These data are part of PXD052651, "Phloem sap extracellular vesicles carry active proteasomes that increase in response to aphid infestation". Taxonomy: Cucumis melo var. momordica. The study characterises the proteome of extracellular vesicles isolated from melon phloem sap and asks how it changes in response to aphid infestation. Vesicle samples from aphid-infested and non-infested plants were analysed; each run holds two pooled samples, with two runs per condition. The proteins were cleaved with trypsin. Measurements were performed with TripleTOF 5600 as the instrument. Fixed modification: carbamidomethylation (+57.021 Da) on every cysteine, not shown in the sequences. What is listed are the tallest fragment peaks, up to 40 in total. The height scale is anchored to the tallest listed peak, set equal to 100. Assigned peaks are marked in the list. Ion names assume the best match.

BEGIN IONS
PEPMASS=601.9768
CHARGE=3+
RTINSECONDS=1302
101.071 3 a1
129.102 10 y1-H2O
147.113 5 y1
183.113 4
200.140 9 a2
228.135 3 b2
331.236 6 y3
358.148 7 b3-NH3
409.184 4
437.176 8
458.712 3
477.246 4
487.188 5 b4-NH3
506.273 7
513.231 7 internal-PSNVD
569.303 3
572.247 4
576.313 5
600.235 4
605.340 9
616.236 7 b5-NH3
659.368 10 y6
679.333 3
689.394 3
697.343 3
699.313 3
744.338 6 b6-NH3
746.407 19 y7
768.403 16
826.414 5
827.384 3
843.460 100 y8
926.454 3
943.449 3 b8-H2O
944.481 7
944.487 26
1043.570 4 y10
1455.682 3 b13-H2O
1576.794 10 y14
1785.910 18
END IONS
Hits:
1. QVM[Oxidation]EEKVTPSNVDIAK (very high, 99%)
Modifications: oxidation on M3; Chemical formula: C76H130N20O28S; Calculated mass: 1802.9084 Da; Error: +0.1 ppm; Intensity explained: 60%; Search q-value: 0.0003; Source protein: Proteasome subunit alpha type (E5676_scaffold302G00380, A0A5A7TPN9); Neutral mass: 1802.909 Da; Residues the ladder does not order: Q1-V2, M3-K6, V7-T8, N11-D13, I14-A15